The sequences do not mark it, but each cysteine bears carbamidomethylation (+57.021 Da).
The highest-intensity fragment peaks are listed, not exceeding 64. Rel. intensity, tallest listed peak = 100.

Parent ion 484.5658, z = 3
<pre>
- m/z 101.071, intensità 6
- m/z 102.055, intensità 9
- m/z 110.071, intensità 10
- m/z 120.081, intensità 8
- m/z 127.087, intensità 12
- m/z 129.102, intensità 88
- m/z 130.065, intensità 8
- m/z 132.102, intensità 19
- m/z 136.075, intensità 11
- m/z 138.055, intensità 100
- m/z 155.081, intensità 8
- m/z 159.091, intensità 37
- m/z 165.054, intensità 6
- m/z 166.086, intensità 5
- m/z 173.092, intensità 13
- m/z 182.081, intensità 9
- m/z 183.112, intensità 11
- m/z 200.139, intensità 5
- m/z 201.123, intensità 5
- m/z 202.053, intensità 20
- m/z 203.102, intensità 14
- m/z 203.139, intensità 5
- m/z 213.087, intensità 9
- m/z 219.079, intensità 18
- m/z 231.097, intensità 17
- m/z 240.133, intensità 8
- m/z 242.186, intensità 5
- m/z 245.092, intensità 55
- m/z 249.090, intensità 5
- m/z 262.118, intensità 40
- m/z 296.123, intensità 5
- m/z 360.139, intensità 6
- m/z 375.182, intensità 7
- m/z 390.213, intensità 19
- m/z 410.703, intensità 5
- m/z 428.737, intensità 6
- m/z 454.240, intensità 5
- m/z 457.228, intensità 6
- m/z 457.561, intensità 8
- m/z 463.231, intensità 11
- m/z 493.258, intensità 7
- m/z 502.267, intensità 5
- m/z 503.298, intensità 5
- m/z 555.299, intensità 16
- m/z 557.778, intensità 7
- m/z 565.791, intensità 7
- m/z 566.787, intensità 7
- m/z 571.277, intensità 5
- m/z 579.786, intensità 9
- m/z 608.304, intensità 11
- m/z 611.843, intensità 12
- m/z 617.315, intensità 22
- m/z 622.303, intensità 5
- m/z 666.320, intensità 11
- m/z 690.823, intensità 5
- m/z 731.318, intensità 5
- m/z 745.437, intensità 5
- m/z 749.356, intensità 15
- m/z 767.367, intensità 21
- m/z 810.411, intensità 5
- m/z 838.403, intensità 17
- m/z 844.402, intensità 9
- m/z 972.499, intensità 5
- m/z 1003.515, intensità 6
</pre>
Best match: AM(ox)TEEEKNIKWG
Chance of being right: 99%
Chemical formula: C62H98N16O22S | Monoisotopic mass: 1450.6762 Da | Share of listed intensity explained: 27% | Cleavages seen: 8 of 11 | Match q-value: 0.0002 | Precursor neutral mass: 1450.676 Da | Residues whose order the peaks leave open: K7-N8, W11-G12
Fragment matches:
y2: 262.118
imm. W: 159.091
y10++: 617.315
y3: 390.213
b2: 219.079
precursor-CH4SO+++: 463.231
y10-H2O++: 608.304
imm. E: 102.055
b2-CH4SO: 155.081
y8-H2O++: 493.258
y9-H2O++: 557.778
y9++: 566.787
y8: 1003.515
y7-H2O++: 428.737
int TEE: 360.139
y6: 745.437
y4: 503.298
y8++: 502.267
y11++: 690.823

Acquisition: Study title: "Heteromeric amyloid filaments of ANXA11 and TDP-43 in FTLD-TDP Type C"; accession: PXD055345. The sample was sourced from Homo sapiens. The sample: material: prefrontal cortex, sarkosyl-insoluble filament extract; clinical group: FTLD-TDP type C; extract: sarkosyl-insoluble, chymotrypsin digest; fraction: 1. Protein cleavage by chymotrypsin. Instrument: Q Exactive Plus, HCD.